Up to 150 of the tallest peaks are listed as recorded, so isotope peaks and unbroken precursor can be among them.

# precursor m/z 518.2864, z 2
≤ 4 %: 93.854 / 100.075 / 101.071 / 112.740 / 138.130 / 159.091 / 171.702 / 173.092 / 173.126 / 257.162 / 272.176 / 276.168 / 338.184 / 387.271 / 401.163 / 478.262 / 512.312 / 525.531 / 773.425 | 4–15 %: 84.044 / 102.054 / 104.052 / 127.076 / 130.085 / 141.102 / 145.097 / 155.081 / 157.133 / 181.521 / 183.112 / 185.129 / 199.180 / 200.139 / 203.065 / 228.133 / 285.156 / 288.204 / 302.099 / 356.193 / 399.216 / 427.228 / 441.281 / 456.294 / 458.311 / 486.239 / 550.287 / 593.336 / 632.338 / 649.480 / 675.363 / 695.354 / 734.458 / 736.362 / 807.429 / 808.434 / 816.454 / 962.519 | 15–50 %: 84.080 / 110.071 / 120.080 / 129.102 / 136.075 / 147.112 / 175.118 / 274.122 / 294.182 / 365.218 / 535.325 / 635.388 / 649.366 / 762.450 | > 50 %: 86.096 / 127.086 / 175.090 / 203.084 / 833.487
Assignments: 147.11 is y1 +K, 294.18 is y2 +F, 365.22 is y3 +A, 535.33 is y5 +GI, 649.37 is y6 +N, 762.45 is y7 +L, 833.49 is y8 +A, 203.08 is b2 +AM, 274.12 is b3 +A, 129.10 is y1-H2O, 130.09 is y1-NH3, 276.17 is y2-H2O, 632.34 is y6-NH3, 816.45 is y8-NH3, 175.09 is a2, 157.13 is internal AL-CO, 185.13 is internal AL, 200.14 is internal LN-CO, 228.13 is internal LN, 285.16 is internal LNG, 356.19 is internal ALNG, 84.08 is immonium K-NH3, 86.10 is immonium L/I, 104.05 is immonium M, 120.08 is immonium F
ID: AMALNGIAFK
Certainty: 0.99
Mods: none; Formula: C47H78N12O12S; Intensity explained: 62%; Backbone bonds with an ion: 7 of 9; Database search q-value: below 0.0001; From protein: Splicing factor, CC1 family protein (TGME49_312530, A0A125YMG0); Location: 276-285; Protein's organism: Toxoplasma gondii; Residues the ladder does not order: A1-M2, G6-I7

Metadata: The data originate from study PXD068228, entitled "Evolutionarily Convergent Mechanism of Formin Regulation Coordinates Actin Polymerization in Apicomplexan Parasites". This one is from Toxoplasma gondii ME49. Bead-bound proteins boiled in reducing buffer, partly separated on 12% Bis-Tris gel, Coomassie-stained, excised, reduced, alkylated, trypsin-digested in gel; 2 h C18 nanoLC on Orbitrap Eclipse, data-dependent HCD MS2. The sample: strain: ME49; extract: in-gel tryptic digest. The digest was prepared with trypsin. Instrument | Orbitrap Eclipse.